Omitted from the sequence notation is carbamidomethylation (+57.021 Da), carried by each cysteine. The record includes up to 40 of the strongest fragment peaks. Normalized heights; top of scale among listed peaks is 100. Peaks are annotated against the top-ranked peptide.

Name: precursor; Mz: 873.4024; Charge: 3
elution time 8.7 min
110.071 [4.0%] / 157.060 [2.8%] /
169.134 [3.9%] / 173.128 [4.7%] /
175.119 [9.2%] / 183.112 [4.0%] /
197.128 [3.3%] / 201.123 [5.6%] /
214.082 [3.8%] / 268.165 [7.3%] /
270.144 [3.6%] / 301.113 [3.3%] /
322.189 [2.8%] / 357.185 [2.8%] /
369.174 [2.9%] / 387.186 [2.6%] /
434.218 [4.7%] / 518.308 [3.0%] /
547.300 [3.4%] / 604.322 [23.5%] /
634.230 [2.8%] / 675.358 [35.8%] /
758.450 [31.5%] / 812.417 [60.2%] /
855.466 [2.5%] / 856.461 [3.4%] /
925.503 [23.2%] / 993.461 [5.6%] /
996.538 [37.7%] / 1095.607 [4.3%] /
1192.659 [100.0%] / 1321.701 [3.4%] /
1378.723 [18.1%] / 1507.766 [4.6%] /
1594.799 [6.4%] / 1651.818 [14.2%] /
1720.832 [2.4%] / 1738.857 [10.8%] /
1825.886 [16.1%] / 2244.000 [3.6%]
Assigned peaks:
y1 +R	175.12
y3 +CV	434.22
y4 +I	547.30
y5 +G	604.32
y6 +A	675.36
y7 +H	812.42
y8 +L	925.50
y9 +A	996.54
y10 +V	1095.61
y11 +P	1192.66
y12 +E	1321.70
y13 +G	1378.72
y14 +E	1507.77
y15 +S	1594.80
y16 +G	1651.82
y17 +S	1738.86
y18 +S	1825.89
y19^2 +C	993.46
y22 +GSN	2244.00
b2 +LS	201.12
y17-H2O	1720.83
b2-H2O	183.11
b3-H2O	270.14
a2	173.13
PV-CO internal	169.13
PV internal	197.13
PVA internal	268.17
ALH internal	322.19
PVALH internal	518.31
imm. H	110.07
Possible identities: {"LSSSGSNCSSGSEGEPVALHAGICVR": "99%"}
Mods: only the fixed ones
Elemental formula: C104H172N34O41S2
Intensity explained: 88%

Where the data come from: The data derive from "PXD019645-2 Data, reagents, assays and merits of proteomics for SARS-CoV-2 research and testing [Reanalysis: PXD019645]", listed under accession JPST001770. The peptides come from proteins digested with trypsin. Instrument used: Orbitrap Fusion Lumos.